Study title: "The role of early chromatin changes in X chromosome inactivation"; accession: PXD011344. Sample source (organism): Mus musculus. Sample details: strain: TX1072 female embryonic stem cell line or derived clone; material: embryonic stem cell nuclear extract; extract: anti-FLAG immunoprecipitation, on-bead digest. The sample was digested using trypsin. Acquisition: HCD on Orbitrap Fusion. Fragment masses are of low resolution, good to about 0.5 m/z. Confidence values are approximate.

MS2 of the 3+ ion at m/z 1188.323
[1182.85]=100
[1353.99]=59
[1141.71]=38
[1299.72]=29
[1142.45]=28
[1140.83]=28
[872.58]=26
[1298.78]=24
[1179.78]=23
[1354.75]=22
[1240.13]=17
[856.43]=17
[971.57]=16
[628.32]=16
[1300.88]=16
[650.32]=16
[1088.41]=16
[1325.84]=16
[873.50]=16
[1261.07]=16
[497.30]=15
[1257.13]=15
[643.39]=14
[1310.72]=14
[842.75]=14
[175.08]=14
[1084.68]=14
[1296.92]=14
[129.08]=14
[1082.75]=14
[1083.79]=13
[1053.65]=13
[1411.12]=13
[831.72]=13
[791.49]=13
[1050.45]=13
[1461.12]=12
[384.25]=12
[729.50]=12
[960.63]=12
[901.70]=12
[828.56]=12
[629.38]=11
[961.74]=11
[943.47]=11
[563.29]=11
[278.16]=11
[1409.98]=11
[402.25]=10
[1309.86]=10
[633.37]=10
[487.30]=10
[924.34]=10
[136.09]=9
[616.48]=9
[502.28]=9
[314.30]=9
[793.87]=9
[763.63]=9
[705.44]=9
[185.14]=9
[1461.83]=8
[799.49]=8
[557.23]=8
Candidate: ATQTLQTLGEAQSKGEHQKELSILELLNTLLR
How sure: 99%
Modifications: none
Molecular formula: C154H264N44O52
Calculated monoisotopic mass: 3561.9366 Da
Share of listed intensity explained: 32%
Backbone bonds with an ion: 14 of 31
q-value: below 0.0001
Protein match: Myb-binding protein 1A (Mybbp1a, Q7TPV4)
Residues: 1060-1091
Measured neutral mass: 3561.947 Da
Order not shown by the fragments: A1-Q3, L5-Q6, T7-L8, G9-E10, A11-K14, G15-E16, H17-I23, T29-L31
What each peak is: 175.08 (y1), 384.25 (b4-H2O or y3-NH3), 402.25 (b4), 487.30 (a5), 497.30 (b5-H2O), 502.28 (y4), 616.48 (y5), 643.39 (b6), 729.50 (y6), 842.75 (y7), 960.63 (y16++), 971.57 (y8), 1053.65 (y18++), 1084.68 (y9), 1088.41 (y29+++), 1179.78 (y10-H2O), 1240.13 (b23++), 1261.07 (y22++), 1296.92 (b24++), 1353.99 (y24++), 1461.12 (y26++)